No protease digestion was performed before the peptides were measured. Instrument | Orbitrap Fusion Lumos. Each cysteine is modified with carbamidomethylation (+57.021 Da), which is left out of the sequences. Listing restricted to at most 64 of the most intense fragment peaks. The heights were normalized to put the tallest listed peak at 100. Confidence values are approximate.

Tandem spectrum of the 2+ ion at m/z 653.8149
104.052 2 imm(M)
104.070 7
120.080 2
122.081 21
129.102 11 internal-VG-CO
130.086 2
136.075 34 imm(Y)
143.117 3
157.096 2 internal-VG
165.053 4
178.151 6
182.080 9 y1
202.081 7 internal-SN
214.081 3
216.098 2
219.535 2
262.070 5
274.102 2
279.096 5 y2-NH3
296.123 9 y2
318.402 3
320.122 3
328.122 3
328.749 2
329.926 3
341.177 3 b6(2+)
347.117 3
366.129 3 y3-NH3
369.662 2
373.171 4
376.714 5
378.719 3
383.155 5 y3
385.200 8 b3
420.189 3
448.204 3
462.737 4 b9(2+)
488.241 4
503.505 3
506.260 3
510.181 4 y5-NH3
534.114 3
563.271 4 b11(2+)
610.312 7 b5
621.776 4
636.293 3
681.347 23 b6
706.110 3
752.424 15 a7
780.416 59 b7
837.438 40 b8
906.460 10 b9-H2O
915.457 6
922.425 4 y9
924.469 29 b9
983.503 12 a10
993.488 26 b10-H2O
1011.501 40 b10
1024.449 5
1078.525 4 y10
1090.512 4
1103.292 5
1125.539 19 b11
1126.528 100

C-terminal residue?
It is tyrosine (Y).

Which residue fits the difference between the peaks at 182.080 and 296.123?
The two peaks differ by 114.043; this matches asparagine (N), residue mass 114.043.

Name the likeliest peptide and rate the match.
MPRPQAVGSSNY 99%

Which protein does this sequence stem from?
BRISC complex subunit Abraxas 2 (ABRAXAS2, Q15018, Homo sapiens), residues 331 to 342.

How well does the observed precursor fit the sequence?
Calc. m/z 653.8141, error +1.3 ppm.

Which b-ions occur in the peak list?
b3, b5, b6, b7, b8, b9, b10 and b11.

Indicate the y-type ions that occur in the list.
y1, y2, y3, y9 and y10.